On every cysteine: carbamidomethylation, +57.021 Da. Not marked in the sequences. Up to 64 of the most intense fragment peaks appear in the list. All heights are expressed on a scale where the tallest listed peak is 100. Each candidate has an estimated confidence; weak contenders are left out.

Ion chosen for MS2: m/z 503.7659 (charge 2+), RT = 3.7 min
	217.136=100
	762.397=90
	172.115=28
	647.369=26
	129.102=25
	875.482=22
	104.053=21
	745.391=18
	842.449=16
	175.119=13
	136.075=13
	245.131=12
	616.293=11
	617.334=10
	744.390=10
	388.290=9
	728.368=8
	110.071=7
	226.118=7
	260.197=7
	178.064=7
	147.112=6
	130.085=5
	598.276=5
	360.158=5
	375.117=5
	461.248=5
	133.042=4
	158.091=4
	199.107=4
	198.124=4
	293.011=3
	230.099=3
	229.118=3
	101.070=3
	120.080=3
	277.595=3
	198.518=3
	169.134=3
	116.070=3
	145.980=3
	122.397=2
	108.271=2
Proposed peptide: MIDSGDKLK
Confidence: confident, 99%
Monoisotopic mass: 1005.5165 Da; Mass error: +0.8 ppm; Intensity explained: 64%; Bonds covered: 6 of 8; Observed mass: 1005.517 Da; Order taken from the database: S4-D6
Ion assignments:
147.112 → y1
260.197 → y2
388.290 → y3
647.369 → y6
762.397 → y7
875.482 → y8
245.131 → b2
360.158 → b3
129.102 → y1-H2O
130.085 → y1-NH3
744.390 → y7-H2O
217.136 → a2
229.118 → int(ID)
375.117 → int(DSGD)
104.053 → imm M

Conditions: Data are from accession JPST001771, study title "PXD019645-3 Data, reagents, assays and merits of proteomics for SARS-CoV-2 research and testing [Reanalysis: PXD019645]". Experimental condition: material: cells. Proteins were subjected to digestion with trypsin. Instrument of acquisition: Orbitrap Fusion Lumos.